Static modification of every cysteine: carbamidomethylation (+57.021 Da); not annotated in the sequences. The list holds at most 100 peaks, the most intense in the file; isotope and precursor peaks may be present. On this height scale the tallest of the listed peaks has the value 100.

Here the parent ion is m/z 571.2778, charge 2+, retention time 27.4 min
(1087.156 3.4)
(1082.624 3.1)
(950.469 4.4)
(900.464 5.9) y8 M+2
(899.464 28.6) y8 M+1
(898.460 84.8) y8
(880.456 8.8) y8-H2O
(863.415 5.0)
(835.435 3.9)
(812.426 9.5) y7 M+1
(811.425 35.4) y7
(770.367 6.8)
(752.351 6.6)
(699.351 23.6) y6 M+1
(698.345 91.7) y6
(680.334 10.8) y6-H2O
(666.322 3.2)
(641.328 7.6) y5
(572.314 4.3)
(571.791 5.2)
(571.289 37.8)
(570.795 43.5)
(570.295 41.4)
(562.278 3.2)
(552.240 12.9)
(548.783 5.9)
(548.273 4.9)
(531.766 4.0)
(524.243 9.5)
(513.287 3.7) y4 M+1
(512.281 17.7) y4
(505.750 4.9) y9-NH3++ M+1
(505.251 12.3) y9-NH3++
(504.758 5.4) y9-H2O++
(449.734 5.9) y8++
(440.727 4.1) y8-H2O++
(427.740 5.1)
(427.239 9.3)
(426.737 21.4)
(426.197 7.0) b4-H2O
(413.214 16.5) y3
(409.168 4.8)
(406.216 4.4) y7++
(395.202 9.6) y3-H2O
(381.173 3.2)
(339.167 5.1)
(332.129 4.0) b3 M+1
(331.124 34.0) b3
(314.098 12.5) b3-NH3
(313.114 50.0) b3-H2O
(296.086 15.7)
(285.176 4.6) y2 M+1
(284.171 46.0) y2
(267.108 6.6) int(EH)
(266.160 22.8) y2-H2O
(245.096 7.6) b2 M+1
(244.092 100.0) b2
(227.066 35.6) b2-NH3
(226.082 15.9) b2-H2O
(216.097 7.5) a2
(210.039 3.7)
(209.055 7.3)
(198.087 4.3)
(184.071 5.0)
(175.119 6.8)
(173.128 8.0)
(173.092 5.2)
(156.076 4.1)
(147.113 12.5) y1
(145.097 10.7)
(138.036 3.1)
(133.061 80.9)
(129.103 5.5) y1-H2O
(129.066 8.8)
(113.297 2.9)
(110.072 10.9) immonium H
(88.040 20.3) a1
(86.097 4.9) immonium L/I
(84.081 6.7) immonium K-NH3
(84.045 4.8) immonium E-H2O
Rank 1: DQSLGEVEHK - 99%
Mods: none
Molecular formula: C47H76N14O19
Share of listed intensity explained: 66%
Bond coverage: 8 of 9
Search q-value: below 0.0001
Protein match: Transcriptional regulator for sigma-G-dependent genes (BATR1942_18890, A0ABM5M3G8)
Residues: 154-163
Taxon: Bacillus atrophaeus
Observed mass: 1140.541 Da

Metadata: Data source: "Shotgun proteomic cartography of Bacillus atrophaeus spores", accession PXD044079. Sampled organism(s): Bacillus atrophaeus ATCC 9372. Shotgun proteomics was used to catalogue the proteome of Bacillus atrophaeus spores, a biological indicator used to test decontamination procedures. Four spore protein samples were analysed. Sample conditions: strain: ATCC 9372; material: spores; extract: SDS-PAGE single band, trypsin digest. Proteins were subjected to digestion with trypsin. Instrument | Q Exactive HF.